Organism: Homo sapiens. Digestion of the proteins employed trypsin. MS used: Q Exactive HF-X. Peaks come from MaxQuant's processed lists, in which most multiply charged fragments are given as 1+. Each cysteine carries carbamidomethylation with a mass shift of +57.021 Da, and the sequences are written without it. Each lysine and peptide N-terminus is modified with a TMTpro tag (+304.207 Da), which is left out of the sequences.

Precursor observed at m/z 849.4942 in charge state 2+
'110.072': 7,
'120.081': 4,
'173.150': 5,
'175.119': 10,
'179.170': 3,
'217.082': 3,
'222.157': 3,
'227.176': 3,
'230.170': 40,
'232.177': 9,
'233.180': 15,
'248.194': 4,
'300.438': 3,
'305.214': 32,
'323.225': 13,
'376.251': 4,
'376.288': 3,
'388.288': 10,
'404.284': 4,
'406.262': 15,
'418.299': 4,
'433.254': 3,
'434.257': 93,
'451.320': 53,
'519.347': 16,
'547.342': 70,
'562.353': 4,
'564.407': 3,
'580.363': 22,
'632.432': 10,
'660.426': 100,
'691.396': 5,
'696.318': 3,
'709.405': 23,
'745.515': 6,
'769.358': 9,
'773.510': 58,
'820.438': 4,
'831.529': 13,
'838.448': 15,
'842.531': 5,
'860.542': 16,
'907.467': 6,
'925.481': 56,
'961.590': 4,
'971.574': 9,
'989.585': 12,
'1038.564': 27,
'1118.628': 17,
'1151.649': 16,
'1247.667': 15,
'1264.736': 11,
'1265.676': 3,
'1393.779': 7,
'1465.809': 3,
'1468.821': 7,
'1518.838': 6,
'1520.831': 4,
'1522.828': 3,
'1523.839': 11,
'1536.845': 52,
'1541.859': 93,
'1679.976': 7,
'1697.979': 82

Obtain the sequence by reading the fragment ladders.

The neutral mass calculated from the precursor m/z 849.4942 and charge 2+ is 1696.974 Da.

y series, read from the C-terminus, starting from water plus a proton (19.018):
y1 451.320: +432.302 = K(+304.21)
y2 580.363: +129.043 = E
y3 709.405: +129.042 = E
y4 838.448: +129.043 = E
y5 925.481: +87.033 = S
y6 1038.564: +113.083 = L/I
y7 1151.649: +113.085 = L/I
y8 1264.736: +113.087 = L/I
Delta (MH+ - last y): 433.25 = E with the terminal +304.21

Beginning at a proton (1.007), read the b ions from the N-terminus:
b1 434.257: +433.250 = E with the terminal +304.21
b2 547.342: +113.085 = L/I
b3 660.426: +113.084 = L/I
b4 773.510: +113.084 = L/I
b5 860.542: +87.032 = S
b6 989.585: +129.043 = E
b7 1118.628: +129.043 = E
b8 1247.667: +129.039 = E
From the final b ion to the whole peptide (MH+ minus water): 432.30 = K(+304.21)

matched_peptide = EILISEEEK; calculated_mass = 1696.974 Da. These steps cannot tell L from I.

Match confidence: 99%
Explained peaks: 217.082 = internal SE, 227.176 = internal IL, 305.214 = tag ion, 406.262 = a1, 434.257 = b1, 451.320 = y1, 519.347 = a2, 547.342 = b2, 562.353 = y2-H2O, 580.363 = y2, 632.432 = a3, 660.426 = b3, 691.396 = y3-H2O, 709.405 = y3, 745.515 = a4, 773.510 = b4, 820.438 = y4-H2O, 838.448 = y4, 842.531 = b5-H2O, 860.542 = b5, 907.467 = y5-H2O, 925.481 = y5, 961.590 = a6, 971.574 = b6-H2O, 989.585 = b6, 1038.564 = y6, 1118.628 = b7, 1151.649 = y7, 1247.667 = b8, 1264.736 = y8, 1697.979 = parent